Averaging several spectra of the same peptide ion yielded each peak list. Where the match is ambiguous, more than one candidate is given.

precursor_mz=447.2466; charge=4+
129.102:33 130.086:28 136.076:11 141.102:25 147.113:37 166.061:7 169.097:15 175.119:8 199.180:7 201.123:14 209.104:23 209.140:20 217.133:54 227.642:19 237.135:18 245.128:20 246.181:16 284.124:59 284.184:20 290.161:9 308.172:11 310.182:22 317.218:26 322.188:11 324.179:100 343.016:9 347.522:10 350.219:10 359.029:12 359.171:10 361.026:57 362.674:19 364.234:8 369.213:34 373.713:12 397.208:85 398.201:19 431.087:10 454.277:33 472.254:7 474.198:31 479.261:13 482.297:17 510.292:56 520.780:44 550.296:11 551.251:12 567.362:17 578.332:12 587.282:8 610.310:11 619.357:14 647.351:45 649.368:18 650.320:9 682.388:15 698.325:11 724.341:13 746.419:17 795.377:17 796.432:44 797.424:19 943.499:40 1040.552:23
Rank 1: PADIIHVPFNDLHAVK
How sure: very strong, 99%
Elemental formula: C83H128N22O22 | Backbone bonds with an ion: 14 of 15 | Protein match: Acetylornithine/succinyldiaminopimelate aminotransferase (argD, P18335) | Species: Escherichia coli
Peak labels: 147.113 = y1 | 246.181 = y2 | 317.218 = y3 | 454.277 = y4 | 227.642 = y4^2+ | 567.362 = y5 | 284.184 = y5^2+ | 682.388 = y6 | 796.432 = y7 | 943.499 = y8 | 472.254 = y8^2+ | 1040.552 = y9 | 520.780 = y9^2+ | 347.522 = y9^3+ | 169.097 = b2 | 284.124 = b3 | 397.208 = b4 | 510.292 = b5 | 647.351 = b6 | 324.179 = b6^2+ | 746.419 = b7 | 373.713 = b7^2+ | 610.310 = b11^2+ | 129.102 = y1-H2O | 130.086 = y1-NH3 | 141.102 = a2 | 369.213 = a4 | 482.297 = a5 | 619.357 = a6 | 209.104 = HA internal | 209.140 = HV-CO internal | 217.133 = PF-CO internal | 237.135 = HV internal | 245.128 = PF internal | 308.172 = HAV internal | 322.188 = LHA internal | 350.219 = IHV internal | 359.171 = PFN internal | 364.234 = IIH internal | 474.198 = PFND internal | 479.261 = DIIH internal | 587.282 = PFNDL internal | 724.341 = PFNDLH internal | 797.424 = y7 M+1

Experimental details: Source organism: Escherichia coli. MS/MS fragmentation: HCD.